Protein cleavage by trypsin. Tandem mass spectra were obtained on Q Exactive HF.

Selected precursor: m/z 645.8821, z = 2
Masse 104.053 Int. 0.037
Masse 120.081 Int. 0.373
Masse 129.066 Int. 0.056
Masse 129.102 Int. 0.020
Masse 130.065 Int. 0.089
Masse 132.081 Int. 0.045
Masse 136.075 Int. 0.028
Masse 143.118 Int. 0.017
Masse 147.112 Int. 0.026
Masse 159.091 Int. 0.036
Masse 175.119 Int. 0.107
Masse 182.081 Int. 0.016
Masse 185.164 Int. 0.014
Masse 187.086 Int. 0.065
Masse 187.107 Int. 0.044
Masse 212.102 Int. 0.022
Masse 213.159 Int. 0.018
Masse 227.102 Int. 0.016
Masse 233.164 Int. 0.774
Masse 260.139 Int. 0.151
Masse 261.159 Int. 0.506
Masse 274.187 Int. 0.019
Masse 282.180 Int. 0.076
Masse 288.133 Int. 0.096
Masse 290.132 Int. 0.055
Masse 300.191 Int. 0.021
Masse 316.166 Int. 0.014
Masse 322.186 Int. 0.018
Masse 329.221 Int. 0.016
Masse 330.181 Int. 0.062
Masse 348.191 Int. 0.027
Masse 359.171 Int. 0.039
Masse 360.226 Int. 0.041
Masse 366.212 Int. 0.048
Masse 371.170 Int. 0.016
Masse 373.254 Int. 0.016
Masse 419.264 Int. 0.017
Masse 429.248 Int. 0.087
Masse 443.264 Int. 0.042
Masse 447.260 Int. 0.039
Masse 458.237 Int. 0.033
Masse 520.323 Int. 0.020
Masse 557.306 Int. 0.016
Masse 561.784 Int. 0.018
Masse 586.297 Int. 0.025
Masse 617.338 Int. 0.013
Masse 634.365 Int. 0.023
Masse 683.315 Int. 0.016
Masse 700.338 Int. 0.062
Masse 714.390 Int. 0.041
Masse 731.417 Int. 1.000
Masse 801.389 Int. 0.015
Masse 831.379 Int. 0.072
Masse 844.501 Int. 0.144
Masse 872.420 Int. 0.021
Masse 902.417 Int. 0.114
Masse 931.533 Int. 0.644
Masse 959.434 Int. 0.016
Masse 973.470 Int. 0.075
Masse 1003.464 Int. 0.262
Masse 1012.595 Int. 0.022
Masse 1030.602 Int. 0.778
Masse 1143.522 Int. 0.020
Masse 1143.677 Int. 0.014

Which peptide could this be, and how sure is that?
* FIVSLPNFVVR (almost certain, 99%)

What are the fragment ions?
  731.417 y6
  1030.602 y9
  233.164 a2
  931.533 y8
  261.159 b2
  120.081 imm F
  844.501 y7
  175.119 y1
  429.248 b4-H2O
  282.180 internal IVS-H2O
  366.212 y6^2
  187.107 internal VS
  714.390 y6-NH3
  360.226 b3
  359.171 internal PNF
  447.260 b4
  458.237 internal PNFV
  634.365 y5
  1012.595 y9-H2O
  212.102 internal PN
  300.191 internal IVS
  520.323 y4
  274.187 y2
  213.159 internal IV
  419.264 a4
  373.254 y3
  557.306 internal PNFVV
  1143.677 y10
  185.164 internal IV-CO
  617.338 y5-NH3

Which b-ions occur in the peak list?
b2, b3 and b4.

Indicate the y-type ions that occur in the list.
y1, y2, y3, y4, y5, y6, y7, y8, y9 and y10.

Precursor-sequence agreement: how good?
Theoretical m/z = 645.8821, thus error = 0.0 ppm.

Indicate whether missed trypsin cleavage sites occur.
No site was missed.